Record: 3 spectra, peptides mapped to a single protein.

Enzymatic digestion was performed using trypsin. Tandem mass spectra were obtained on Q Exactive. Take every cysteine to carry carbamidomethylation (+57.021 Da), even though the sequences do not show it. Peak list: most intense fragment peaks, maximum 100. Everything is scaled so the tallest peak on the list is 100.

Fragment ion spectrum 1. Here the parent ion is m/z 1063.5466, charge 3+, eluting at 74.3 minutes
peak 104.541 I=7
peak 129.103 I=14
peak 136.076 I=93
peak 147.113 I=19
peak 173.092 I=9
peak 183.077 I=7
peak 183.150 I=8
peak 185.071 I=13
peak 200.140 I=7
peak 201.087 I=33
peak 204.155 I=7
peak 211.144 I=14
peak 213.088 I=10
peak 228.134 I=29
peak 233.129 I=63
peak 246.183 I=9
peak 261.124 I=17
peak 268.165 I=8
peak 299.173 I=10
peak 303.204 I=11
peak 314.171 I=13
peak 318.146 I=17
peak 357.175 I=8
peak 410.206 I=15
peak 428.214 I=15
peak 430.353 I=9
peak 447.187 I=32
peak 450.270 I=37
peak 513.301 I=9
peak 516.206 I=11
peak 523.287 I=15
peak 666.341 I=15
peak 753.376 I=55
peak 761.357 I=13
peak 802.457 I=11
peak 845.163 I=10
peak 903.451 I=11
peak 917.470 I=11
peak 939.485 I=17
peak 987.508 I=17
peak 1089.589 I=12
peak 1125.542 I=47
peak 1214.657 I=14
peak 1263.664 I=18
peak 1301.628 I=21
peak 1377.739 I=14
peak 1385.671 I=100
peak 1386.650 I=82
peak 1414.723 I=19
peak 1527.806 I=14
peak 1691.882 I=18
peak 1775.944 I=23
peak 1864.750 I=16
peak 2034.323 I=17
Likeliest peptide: EAINLAFSSRPDLIYIPYGESVSSEFGVK
Confidence in the match: 0.99
Marked peaks:
129.10,y1-H2O
136.08,immonium Y
147.11,y1
173.09,a2
183.08,b2-H2O
183.15,internal IP-CO
200.14,internal IN-CO
201.09,b2
211.14,internal IP
213.09,internal PD
228.13,internal IN
233.13,internal PY-CO
246.18,y2
261.12,internal PY
299.17,internal AIN
303.20,y3
314.17,b3
318.15,internal PYG
410.21,b4-H2O
428.21,b4
447.19,internal PYGE
450.27,y4
523.29,b5-H2O
666.34,y6
753.38,y7
939.49,y9
1089.59,b10
1125.54,y11
1301.63,b12
1385.67,y13
1414.72,b13
1527.81,b14

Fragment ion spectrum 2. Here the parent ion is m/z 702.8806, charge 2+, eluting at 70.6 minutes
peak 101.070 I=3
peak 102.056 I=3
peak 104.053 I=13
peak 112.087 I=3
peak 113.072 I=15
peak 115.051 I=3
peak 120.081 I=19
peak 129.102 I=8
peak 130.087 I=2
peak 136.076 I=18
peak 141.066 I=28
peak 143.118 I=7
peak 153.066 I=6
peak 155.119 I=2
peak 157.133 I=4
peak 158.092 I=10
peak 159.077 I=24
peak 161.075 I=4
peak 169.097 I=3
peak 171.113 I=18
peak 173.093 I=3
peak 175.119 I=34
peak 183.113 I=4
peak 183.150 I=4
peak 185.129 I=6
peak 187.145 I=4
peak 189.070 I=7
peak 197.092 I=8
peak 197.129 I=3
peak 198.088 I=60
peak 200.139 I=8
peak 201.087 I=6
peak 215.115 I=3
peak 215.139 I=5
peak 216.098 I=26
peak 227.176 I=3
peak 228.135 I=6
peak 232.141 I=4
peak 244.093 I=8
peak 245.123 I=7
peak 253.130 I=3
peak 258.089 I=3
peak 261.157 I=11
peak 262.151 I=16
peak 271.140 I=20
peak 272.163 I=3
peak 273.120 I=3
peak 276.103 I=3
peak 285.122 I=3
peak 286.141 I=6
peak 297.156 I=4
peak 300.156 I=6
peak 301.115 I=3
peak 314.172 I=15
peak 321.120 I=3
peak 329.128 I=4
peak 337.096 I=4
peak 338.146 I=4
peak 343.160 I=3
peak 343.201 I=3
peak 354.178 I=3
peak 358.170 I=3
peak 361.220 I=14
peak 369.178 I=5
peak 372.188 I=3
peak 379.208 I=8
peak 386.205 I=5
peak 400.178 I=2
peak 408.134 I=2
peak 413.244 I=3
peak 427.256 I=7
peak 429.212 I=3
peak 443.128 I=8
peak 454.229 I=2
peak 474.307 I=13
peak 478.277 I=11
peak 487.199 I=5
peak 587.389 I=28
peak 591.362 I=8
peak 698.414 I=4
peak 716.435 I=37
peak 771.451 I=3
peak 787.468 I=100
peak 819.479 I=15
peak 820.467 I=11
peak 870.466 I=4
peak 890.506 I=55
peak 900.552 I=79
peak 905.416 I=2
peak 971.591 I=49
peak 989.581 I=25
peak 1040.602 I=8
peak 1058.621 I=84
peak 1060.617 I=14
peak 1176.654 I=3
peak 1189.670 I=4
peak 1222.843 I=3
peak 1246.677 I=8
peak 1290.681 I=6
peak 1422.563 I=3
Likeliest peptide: GTGMSALAELLVSR
Confidence in the match: 0.99
Marked peaks:
102.06,immonium E
104.05,immonium M
112.09,immonium R-NH3
141.07,b2-H2O
157.13,internal AL-CO
158.09,y1-NH3
159.08,b2
161.08,internal GM-CO
173.09,internal AE-CO
175.12,y1
185.13,internal AL
189.07,internal GM
198.09,b3-H2O
201.09,internal AE
216.10,b3
227.18,internal LL
245.12,y2-NH3
258.09,internal GMS-H2O
262.15,y2
272.16,internal SAL
276.10,internal GMS
314.17,internal LAE
329.13,b4-H2O
343.20,internal SALA
361.22,y3
427.26,internal LAEL
474.31,y4
487.20,b6-H2O
587.39,y5
698.41,y6-H2O
716.44,y6
787.47,y7
900.55,y8
971.59,y9
1040.60,y10-H2O
1058.62,y10
1189.67,y11
1246.68,y12

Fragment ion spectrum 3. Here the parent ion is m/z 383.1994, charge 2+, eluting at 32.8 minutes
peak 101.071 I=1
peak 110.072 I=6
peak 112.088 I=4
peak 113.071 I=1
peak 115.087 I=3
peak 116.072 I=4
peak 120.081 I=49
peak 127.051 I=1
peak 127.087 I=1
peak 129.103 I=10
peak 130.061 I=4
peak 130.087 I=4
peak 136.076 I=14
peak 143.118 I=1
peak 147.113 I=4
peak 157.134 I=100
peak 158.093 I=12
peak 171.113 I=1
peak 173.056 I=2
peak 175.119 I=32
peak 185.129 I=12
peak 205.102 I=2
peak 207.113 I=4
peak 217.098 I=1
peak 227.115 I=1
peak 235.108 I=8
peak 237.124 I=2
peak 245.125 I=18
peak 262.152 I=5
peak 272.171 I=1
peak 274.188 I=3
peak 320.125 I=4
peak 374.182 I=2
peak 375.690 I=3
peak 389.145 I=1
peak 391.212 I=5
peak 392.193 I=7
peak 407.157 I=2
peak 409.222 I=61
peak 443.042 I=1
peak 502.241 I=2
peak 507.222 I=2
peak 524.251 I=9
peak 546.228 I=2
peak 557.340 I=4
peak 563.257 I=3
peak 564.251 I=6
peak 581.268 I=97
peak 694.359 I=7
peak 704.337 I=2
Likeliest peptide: ALGDFSR
Confidence in the match: 0.99
Marked peaks:
112.09,immonium R-NH3
120.08,immonium F
143.12,internal LG-CO
157.13,a2
158.09,y1-NH3
171.11,internal LG
173.06,internal GD
175.12,y1
185.13,b2
207.11,internal FS-CO
217.10,internal FS-H2O
235.11,internal FS
245.13,y2-NH3
262.15,y2
320.13,internal GDF
391.21,y3-H2O
392.19,y3-NH3
407.16,internal GDFS
409.22,y3
507.22,y4-NH3
524.25,y4
563.26,y5-H2O
564.25,y5-NH3
581.27,y5
694.36,y6

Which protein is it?
UDP-N-acetylmuramate--L-alanine ligase (murC, A0AAE6M749, Treponema phagedenis).

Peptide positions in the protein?
GTGMSALAELLVSR (22-35), ALGDFSR (107-113), EAINLAFSSRPDLIYIPYGESVSSEFGVK (234-262).

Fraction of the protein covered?
Of 479 residues, they cover 50 (10%).